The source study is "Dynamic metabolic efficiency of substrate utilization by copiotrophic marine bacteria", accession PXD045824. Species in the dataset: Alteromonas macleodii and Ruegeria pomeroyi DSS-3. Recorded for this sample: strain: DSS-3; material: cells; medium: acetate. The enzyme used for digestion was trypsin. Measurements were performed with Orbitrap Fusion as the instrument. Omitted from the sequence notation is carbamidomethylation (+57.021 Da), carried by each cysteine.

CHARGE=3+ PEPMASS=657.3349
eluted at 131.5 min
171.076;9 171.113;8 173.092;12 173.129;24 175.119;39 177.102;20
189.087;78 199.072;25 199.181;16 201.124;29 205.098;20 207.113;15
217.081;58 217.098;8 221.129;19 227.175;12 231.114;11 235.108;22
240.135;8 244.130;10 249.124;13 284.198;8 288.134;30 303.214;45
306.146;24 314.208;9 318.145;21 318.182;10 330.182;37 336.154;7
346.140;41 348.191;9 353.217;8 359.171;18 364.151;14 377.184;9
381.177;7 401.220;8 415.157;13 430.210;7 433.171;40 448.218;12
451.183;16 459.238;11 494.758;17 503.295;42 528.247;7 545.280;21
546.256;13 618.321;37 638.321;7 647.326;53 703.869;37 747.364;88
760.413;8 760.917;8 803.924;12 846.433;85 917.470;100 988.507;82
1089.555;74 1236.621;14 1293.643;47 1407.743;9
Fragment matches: y1 = 175.119, y2 = 303.214, y4 = 503.295, y5 = 618.321, y6 = 747.364, y7 = 846.433, y8 = 917.470, y8^2 = 459.238, y9 = 988.507, y9^2 = 494.758, y10 = 1089.555, y10^2 = 545.280, y11 = 1236.621, y12 = 1293.643, y12^2 = 647.326, y13^2 = 703.869, y14^2 = 760.413, y15^2 = 803.924, b2 = 217.081, b3 = 364.151, b4 = 451.183, y12-H2O^2 = 638.321, b2-H2O = 199.072, b3-H2O = 346.140, b4-H2O = 433.171, b5-H2O = 546.256, a2 = 189.087, a3 = 336.154, LG internal = 171.113, TA internal = 173.092, SL-CO internal = 173.129, GF-CO internal = 177.102, LL-CO internal = 199.181, SL internal = 201.124, GF internal = 205.098, FS-CO internal = 207.113, FS-H2O internal = 217.098, TF-CO internal = 221.129, LL internal = 227.175, TF-H2O internal = 231.114, FS internal = 235.108, TAA internal = 244.130, TF internal = 249.124, LLG internal = 284.198, GFT-H2O internal = 288.134, GFT internal = 306.146, SLL internal = 314.208, LGF internal = 318.182, FSL-H2O internal = 330.182, FSL internal = 348.191, GFTA internal = 377.184, y14^2 13C = 760.917
Top candidate: DTFSLLGFTAAVEDAEKR
Probability correct: 99%
Competing matches: n/a
Modifications: none; Formula: C87H136N22O30; Theoretical neutral mass: 1968.9793 Da; Precursor error: +1.8 ppm; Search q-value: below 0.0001; Taxon: Ruegeria pomeroyi; Observed mass: 1968.983 Da